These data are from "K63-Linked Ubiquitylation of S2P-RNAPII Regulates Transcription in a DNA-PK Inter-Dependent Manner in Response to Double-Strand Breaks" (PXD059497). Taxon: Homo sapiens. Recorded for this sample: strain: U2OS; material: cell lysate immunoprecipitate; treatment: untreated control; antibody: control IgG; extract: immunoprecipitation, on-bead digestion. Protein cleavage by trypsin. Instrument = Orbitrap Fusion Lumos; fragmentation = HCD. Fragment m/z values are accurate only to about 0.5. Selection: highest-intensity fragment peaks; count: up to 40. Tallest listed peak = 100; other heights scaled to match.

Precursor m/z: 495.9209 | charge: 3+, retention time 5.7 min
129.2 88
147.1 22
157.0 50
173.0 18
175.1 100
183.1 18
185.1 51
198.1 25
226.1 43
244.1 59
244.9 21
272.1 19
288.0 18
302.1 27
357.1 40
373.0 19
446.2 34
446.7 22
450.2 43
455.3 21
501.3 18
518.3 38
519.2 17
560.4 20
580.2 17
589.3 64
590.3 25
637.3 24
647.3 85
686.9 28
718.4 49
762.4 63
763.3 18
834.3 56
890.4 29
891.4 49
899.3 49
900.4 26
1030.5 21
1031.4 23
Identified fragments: {"157.0": "y1-H2O", "173.0": "y3++", "175.1": "y1", "185.1": "a2", "288.0": "y2", "446.2": "y4", "450.2": "y8++", "560.4": "y5", "580.2": "y10++", "637.3": "y11++", "647.3": "y6", "686.9": "y12++", "762.4": "y7", "763.3": "y7 isotope", "899.3": "y8", "900.4": "y8 isotope", "1030.5": "y9"}
Proposed peptide: IVDKMHDSNTGIR - 99%
Modifications: none
Molecular formula: C61H104N20O21S
Theoretical neutral mass: 1484.7406 Da
Bond coverage: 12 of 12
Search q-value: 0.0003
Observed mass: 1484.741 Da
Order not shown by the fragments: none